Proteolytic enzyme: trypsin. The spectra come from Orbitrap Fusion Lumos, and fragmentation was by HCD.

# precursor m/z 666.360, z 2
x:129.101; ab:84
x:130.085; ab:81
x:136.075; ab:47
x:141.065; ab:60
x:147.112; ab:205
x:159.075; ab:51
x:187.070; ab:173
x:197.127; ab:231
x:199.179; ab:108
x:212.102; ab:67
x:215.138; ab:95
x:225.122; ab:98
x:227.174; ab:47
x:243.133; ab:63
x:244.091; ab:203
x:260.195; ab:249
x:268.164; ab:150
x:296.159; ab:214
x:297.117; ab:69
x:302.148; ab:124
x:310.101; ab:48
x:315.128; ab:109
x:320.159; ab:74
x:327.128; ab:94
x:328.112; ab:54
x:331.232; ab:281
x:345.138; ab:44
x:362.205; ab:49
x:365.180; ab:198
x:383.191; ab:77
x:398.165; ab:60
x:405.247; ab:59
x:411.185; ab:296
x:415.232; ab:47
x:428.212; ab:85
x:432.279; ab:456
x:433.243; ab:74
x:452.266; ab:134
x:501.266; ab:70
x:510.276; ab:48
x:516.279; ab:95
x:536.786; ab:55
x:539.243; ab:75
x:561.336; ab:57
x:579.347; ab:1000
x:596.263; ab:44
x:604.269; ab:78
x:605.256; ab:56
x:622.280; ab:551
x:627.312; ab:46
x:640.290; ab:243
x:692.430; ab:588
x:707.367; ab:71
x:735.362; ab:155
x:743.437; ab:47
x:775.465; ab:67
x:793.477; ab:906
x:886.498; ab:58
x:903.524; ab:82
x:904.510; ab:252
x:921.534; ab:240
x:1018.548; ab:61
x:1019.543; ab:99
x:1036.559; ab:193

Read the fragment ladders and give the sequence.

Since the precursor at m/z 666.360 has charge 2+, its neutral mass is 1330.705 Da.

The y series is read from the C-terminus and starts from water plus a proton (19.018):
y1 147.112: +128.094 = K
y2 260.195: +113.083 = L/I
y3 331.232: +71.037 = A
y4 432.279: +101.047 = T
y5 579.347: +147.068 = F
y6 692.430: +113.083 = L/I
y7 793.477: +101.047 = T
y8 921.534: +128.057 = Q
y9 1036.559: +115.025 = D
Remaining mass between the last y ion and MH+: 295.15 = a gap, left open

The b ions, taken from the N-terminus, build up from a proton (1.007):
b? 225.122: +224.115 = a gap, left open
b? 296.159: +71.037 = A
b? 411.185: +115.026 = D
b? 539.243: +128.058 = Q
b? 640.290: +101.047 = T

Sequence with mass gaps: [gap 224.115]ADQTLFTALK. Any L could be I.

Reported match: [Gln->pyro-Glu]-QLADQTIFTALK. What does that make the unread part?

224.115 Da is [Gln->pyro-Glu]-QL, whose residues add up to 224.116.
Peptide mass: 1330.713 Da (calculated).

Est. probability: 0.99
Assignments:
129.101,y(1)-H2O
130.085,y(1)-NH3
147.112,y(1)
159.075,int. AD-CO
187.070,int. AD
197.127,a(2)
215.138,int. TI
225.122,b(2)
244.091,int. DQ
260.195,y(2)
268.164,a(3)
296.159,b(3)
302.148,int. FTA-H2O
315.128,int. ADQ
320.159,int. FTA
327.128,int. DQT-H2O
331.232,y(3)
345.138,int. DQT
362.205,int. TIF
383.191,a(4)
411.185,b(4)
428.212,int. LADQ
432.279,y(4)
433.243,int. IFTA
452.266,y(8)-H2O++
510.276,y(9)-NH3++
539.243,b(5)
561.336,y(5)-H2O
579.347,y(5)
622.280,b(6)-H2O
640.290,b(6)
692.430,y(6)
735.362,b(7)-H2O
775.465,y(7)-H2O
793.477,y(7)
903.524,y(8)-H2O
904.510,y(8)-NH3
921.534,y(8)
1018.548,y(9)-H2O
1019.543,y(9)-NH3
1036.559,y(9)